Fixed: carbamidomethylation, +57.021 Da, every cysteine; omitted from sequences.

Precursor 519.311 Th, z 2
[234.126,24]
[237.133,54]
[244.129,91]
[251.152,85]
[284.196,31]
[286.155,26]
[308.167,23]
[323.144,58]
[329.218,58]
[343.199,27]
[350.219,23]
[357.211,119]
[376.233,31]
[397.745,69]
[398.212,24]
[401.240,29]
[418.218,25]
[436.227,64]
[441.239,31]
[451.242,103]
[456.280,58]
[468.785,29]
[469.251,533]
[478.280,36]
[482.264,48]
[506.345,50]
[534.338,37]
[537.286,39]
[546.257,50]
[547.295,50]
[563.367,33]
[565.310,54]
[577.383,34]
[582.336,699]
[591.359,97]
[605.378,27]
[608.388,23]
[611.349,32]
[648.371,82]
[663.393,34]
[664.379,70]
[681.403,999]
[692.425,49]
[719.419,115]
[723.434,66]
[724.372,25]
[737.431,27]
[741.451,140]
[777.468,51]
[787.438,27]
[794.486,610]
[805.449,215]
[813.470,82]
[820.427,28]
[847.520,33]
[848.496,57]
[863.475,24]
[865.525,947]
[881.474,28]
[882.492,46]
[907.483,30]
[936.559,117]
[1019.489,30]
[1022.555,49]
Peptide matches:
1. TAALVLHGQK | firm
Calculated mass: 1036.6029 Da
Matched intensity: 71%
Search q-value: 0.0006
Source protein: Protein FAM114A2 (Fam114a2, Q8VE88)
Protein positions: 392-401
Observed mass: 1036.607 Da
Fragment ions:
244.129 b3
251.152 int. LH
284.196 int. ALV
323.144 int. HGQ
329.218 a4
350.219 int. VLH
357.211 b4
397.745 y7++
436.227 int. LHGQ
451.242 y4-H2O
456.280 b5
468.785 y9++
469.251 y4
565.310 y5-NH3
582.336 y5
664.379 y6-NH3
681.403 y6
777.468 y7-NH3
794.486 y7
848.496 y8-NH3
865.525 y8
936.559 y9

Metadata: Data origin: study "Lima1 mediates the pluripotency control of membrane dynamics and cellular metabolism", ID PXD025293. The sample was obtained from Mus musculus. Sample conditions: treatment: proximity-dependent biotinylation of Lima1 interactors; extract: anti-biotin antibody enrichment of biotinylated peptides. The digestion used trypsin. Acquisition instrument: timsTOF Pro. These are deconvoluted peaks, so an ion of higher charge, the precursor included, can appear at its 1+ m/z.